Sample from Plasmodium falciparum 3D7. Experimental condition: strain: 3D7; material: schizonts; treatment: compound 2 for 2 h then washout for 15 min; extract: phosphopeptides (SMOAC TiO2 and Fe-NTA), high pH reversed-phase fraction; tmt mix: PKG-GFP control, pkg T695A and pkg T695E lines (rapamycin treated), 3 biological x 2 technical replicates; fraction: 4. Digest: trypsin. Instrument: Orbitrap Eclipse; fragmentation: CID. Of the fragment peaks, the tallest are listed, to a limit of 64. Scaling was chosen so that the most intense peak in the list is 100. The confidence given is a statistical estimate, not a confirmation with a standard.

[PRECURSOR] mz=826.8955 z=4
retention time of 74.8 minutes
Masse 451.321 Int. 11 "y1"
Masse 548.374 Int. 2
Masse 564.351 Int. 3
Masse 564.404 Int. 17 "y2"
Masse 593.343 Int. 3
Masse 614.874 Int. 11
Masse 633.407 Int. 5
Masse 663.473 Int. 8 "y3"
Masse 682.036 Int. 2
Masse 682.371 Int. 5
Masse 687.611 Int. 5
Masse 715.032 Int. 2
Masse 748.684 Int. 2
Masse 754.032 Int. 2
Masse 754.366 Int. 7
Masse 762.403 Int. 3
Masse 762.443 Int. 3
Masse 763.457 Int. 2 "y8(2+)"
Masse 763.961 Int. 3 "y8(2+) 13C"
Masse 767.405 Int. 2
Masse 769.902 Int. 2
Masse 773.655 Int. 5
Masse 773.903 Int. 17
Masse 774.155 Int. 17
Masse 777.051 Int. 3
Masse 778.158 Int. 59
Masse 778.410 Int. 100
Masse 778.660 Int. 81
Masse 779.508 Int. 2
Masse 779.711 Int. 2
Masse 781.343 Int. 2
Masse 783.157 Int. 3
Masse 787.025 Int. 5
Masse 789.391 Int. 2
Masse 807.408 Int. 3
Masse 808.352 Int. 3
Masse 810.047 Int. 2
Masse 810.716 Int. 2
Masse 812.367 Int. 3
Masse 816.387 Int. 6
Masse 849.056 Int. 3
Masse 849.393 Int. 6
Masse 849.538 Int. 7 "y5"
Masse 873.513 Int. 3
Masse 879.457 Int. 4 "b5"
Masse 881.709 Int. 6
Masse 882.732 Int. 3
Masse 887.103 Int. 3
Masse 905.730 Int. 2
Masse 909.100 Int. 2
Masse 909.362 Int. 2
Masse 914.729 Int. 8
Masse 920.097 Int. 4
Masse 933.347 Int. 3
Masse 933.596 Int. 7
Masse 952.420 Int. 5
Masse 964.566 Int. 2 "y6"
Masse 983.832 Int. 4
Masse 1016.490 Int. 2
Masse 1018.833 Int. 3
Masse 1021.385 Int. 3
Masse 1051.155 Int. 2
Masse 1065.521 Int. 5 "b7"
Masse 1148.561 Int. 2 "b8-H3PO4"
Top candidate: (tmtpro)-TAC(cam)IEADT(ph)S(ph)DNHK(tmtpro)EDADVIK(tmtpro)
Reliability: high, 90%
Could also be: nothing close
Modifications: a TMTpro tag on the N-terminus, carbamidomethylation on C3, phosphorylation on T8, phosphorylation on S9, a TMTpro tag on K13 and a TMTpro tag on K20 | Elemental formula: C114[13C]21H223N29[15N]6O53P2S | Monoisotopic mass: 3303.5553 Da | Error: -0.7 ppm | Share of listed intensity explained: 12% | Cleavages seen: 8 of 19 | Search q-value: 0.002 | Protein match: CRAL/TRIO domain-containing protein, putative (PF3D7_0626400, C6KTA0) | Neutral mass: 3303.553 Da | Order not fixed by the main ion series: T1-E5, A6-D7, T8-H12, K13-E14, A16-D17